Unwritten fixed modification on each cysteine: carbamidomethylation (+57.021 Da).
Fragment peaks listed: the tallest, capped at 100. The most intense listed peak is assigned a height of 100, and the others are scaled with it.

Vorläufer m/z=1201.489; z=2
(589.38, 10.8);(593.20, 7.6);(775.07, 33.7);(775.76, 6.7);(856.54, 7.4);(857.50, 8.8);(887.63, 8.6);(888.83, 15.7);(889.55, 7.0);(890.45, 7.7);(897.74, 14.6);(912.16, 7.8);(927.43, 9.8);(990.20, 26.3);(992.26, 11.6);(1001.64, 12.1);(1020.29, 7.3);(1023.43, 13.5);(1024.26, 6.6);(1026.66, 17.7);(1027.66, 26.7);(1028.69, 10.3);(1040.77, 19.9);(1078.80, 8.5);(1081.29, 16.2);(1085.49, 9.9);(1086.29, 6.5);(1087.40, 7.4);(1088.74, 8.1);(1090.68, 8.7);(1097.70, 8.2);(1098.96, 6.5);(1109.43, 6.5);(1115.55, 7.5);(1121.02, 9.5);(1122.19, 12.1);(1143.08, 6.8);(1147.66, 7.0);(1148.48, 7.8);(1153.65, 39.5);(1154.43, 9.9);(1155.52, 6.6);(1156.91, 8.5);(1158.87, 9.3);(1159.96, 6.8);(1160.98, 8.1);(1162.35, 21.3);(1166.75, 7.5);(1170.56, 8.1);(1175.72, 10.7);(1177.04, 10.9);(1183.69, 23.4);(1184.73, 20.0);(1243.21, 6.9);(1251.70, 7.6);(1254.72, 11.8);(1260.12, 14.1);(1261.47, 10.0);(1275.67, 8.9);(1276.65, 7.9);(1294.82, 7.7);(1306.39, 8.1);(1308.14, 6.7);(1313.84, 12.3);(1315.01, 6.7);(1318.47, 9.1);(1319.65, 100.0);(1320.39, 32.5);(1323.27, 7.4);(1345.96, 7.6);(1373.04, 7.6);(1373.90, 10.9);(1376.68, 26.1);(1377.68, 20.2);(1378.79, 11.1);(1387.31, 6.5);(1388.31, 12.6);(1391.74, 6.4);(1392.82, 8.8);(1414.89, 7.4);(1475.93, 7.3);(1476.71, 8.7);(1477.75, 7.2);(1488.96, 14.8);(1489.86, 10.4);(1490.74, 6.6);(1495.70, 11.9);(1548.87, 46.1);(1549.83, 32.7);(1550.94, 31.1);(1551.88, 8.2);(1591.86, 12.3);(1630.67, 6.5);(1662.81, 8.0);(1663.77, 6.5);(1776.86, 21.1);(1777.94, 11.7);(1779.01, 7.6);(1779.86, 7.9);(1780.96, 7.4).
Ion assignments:
- y7, 856.54
- y10 +TSA, 1115.55
- y11 +C, 1275.67
- y12 +T, 1376.68
- b9, 1026.66
- b10-H2O, 1109.43
- b8 or y8, 927.43
- y11 13C, 1276.65
- y12 13C, 1377.68
Match: CSWSGYADVTCTSATCSAYVR
Confidence: fairly confident, 90%
Chemical formula: C99H148N28O36S3 | Intensity explained: 9% | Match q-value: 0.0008

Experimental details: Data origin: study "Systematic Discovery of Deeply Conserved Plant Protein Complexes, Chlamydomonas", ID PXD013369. This sample is of Chlamydomonas reinhardtii origin. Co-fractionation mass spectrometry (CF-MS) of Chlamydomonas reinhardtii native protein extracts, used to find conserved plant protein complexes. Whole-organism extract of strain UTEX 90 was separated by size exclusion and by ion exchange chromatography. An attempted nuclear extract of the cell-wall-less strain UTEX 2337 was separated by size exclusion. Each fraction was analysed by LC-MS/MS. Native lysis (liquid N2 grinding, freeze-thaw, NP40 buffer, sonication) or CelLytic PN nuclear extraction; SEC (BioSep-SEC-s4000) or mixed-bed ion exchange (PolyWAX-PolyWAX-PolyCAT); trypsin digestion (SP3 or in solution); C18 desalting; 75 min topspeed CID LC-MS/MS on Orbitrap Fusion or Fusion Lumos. Sample conditions: run type: fraction series; strain: UTEX 2337 (cell wall-less); material: whole cells; extract: nuclear extract (CelLytic PN kit); method: size exclusion fractionation (BioSep-SEC-s4000), Orbitrap Fusion; fraction: 34. The protein sample was treated with trypsin for digestion. Low-resolution MS/MS; allow 0.5 m/z on fragment masses.